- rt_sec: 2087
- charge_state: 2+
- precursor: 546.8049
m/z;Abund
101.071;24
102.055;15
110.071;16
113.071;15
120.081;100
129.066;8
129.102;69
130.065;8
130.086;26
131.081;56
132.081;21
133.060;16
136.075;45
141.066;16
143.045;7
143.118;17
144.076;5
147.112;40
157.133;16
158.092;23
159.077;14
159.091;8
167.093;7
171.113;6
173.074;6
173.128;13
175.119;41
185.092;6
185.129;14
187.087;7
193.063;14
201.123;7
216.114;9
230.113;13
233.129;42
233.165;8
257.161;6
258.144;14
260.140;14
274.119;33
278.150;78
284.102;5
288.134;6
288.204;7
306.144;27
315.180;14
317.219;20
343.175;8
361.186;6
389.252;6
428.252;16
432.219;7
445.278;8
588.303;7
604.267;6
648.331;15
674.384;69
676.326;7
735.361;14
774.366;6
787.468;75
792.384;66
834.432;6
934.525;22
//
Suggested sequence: (cam)-TFITQQGIK (0.85)
Error: -2.1 ppm; Cleavages seen: 6 of 8; Taxon: Mus musculus; Precursor neutral mass: 1091.595 Da; Order not fixed by the main ion series: T4-Q5, G7-I8
Identified fragments: {"y1": 147.112, "y3": 317.219, "y4": 445.278, "y6": 674.384, "y7": 787.468, "b1": 159.077, "b2": 306.144, "b5": 648.331, "y1-H2O": 129.102, "y1-NH3": 130.086, "y4-NH3": 428.252, "b2-H2O": 288.134, "a1": 131.081, "a2": 278.150, "int. GI-CO": 143.118, "int. GI": 171.113, "int. TQ": 230.113, "Q immonium": 101.071, "F immonium": 120.081}

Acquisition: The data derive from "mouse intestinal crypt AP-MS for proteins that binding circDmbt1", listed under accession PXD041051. The biological material was derived from Mus musculus. Digest: trypsin. Measured on Q Exactive (HCD).